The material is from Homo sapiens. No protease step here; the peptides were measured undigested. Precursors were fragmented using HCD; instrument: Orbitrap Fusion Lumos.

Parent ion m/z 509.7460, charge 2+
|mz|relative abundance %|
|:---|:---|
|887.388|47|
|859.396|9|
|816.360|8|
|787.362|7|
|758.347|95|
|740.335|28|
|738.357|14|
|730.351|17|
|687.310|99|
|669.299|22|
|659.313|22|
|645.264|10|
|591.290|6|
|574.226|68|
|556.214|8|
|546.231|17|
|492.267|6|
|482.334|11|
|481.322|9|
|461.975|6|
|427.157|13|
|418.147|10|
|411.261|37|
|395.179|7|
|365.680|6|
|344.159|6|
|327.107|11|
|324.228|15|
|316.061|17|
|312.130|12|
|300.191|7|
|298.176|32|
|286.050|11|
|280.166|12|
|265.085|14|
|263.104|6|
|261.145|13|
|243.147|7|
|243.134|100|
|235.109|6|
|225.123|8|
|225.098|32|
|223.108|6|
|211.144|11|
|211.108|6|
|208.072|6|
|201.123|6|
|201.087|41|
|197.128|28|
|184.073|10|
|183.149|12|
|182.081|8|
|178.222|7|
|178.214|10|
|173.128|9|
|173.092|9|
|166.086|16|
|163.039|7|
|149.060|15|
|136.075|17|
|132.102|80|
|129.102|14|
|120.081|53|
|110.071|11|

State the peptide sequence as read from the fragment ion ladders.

In neutral form, the 2+ precursor at m/z 509.7460 has a mass of 1017.477 Da.

In the b series, reading runs from the N-terminus and begins at a proton (1.007):
b2 225.098: +224.091 = a gap that could be H + S
b3 312.130: +87.032 = S
b4 427.157: +115.027 = D
b5 574.226: +147.069 = F
b6 687.310: +113.084 = L/I
b7 758.347: +71.037 = A
b8 887.388: +129.041 = E
Difference between MH+ less water and the last b ion: 113.09 = L/I

That gives <gap 224.091>SDFLAEL; these steps do not settle the rest. Mass does not tell L from I, so L stands for either.

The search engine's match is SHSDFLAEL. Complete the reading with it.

- SH: calculated 224.091, observed 224.091
The whole peptide comes to 1017.477 Da, against 1017.477 measured.

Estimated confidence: 0.99
Fragment annotation: 243.134 (y2-H2O), 687.310 (b6), 758.347 (b7), 132.102 (y1), 574.226 (b5), 120.081 (imm. F), 887.388 (b8), 201.087 (int(AE)), 225.098 (b2), 740.335 (b7-H2O), 669.299 (b6-H2O), 659.313 (a6), 546.231 (a5), 730.351 (a7), 261.145 (y2), 427.157 (b4), 312.130 (b3), 110.071 (imm. H), 173.092 (int(AE-CO)), 859.396 (a8), 556.214 (b5-H2O), 263.104 (int(DF)), 344.159 (b6++), 235.109 (int(DF-CO))